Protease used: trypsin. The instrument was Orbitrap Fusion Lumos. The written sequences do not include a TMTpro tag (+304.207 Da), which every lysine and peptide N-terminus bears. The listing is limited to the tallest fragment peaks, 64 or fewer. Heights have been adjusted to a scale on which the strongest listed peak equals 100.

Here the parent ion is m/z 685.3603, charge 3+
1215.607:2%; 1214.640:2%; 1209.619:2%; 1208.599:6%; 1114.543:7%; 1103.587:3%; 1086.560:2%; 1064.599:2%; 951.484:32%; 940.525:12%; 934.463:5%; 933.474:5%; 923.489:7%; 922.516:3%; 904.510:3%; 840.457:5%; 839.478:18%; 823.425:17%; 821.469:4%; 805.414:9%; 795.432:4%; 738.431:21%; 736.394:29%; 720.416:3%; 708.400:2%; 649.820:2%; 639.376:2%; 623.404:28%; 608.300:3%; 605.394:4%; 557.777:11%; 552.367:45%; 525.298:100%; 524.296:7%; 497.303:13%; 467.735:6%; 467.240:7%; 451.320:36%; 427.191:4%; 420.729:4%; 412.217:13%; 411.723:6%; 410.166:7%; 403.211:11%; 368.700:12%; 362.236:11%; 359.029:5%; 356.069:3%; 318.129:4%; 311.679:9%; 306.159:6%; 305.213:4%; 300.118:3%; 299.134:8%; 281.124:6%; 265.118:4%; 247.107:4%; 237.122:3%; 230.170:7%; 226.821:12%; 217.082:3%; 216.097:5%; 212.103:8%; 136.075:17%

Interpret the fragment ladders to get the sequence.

The precursor appears at m/z 685.3603 with charge 3+; its neutral mass is 2053.059 Da.

From the C-terminus, the y series, with water plus one proton (19.018) as its origin:
y1 451.320: +432.302 = K(+304.21)
y2 552.367: +101.047 = T
y3 623.404: +71.037 = A
y4 738.431: +115.027 = D
y5 839.478: +101.047 = T
y6 940.525: +101.047 = T
y7 1103.587: +163.062 = Y
MH+ exceeds the last y ion by 950.48, corresponding to a stretch of undetermined residues

b fragments, read from the N-terminus, starting with one proton (1.007):
b1 362.236: +361.229 = G with the terminal +304.21
b2 525.298: +163.062 = Y
b4 736.394: +211.096 = a gap that may be N + P (this step gives no order)
b5 823.425: +87.031 = S
b6 951.484: +128.059 = Q
b7 1114.543: +163.059 = Y

These singly charged ions give only part of the sequence: GY{211.096}SQYTTDATK.

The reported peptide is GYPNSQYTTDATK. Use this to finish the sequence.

PN weighs 211.096, for the gap of 211.096.
The peptide's calculated mass is 2053.061 Da.

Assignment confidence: 0.99
Fragment assignments: 136.075: Imm-Y, 212.103: PN internal, 216.097: SQ internal, 217.082: TD internal, 237.122: YT-CO internal, 247.107: YT-H2O internal, 265.118: YT internal, 281.124: PNS-H2O internal, 299.134: PNS internal, 300.118: TTD-H2O internal, 305.213: cleaved tag, 318.129: TTD internal, 362.236: b1, 427.191: PNSQ internal, 451.320: y1, 497.303: a2, 525.298: b2, 552.367: y2, 605.394: y3-H2O, 623.404: y3, 708.400: a4, 720.416: y4-H2O, 736.394: b4, 738.431: y4, 795.432: a5, 805.414: b5-H2O, 821.469: y5-H2O, 823.425: b5, 839.478: y5, 922.516: y6-H2O, 923.489: a6, 933.474: b6-H2O, 934.463: b6-NH3, 940.525: y6, 951.484: b6, 1086.560: y7-NH3, 1103.587: y7, 1114.543: b7